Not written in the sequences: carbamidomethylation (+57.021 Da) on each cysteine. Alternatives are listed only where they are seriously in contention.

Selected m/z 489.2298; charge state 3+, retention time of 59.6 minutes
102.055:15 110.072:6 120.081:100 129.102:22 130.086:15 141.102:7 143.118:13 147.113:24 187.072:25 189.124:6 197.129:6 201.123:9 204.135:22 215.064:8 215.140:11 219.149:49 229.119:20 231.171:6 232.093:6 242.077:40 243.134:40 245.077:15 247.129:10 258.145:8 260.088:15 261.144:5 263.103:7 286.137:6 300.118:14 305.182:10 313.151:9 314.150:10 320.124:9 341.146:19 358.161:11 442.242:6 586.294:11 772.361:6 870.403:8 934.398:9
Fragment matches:
- 147.113: y1+ +K
- 204.135: y2+ +G
- 305.182: y3+ +T
- 442.242: y4+ +H
- 586.294: y6+ +GS
- 934.398: y9+ +SNM[+15.9949]
- 129.102: y1-H2O+
- 130.086: y1-NH3+
- 358.161: y7-H2O++
- 870.403: y9-CH4SO+
- 219.149: a2+
- 201.123: int(LS)
- 258.145: int(GLS)
- 263.103: int(FN[+0.9840])
- 286.137: int(N[+0.9840]GL)
- 320.124: int(FN[+0.9840]G)
- 110.072: imm. H
- 120.081: imm. F
Putative IDs:
#1 VFN[+0.9840]GLSNM[+15.9949]GSHTGK (likely)

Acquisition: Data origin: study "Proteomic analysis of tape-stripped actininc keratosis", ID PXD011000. Source species: Homo sapiens. Conditions of this sample: material: skin stratum corneum (tape strip); clinical group: normal skin. Cleavage enzyme: trypsin. The instrument in this experiment was Q Exactive; ions were fragmented by HCD.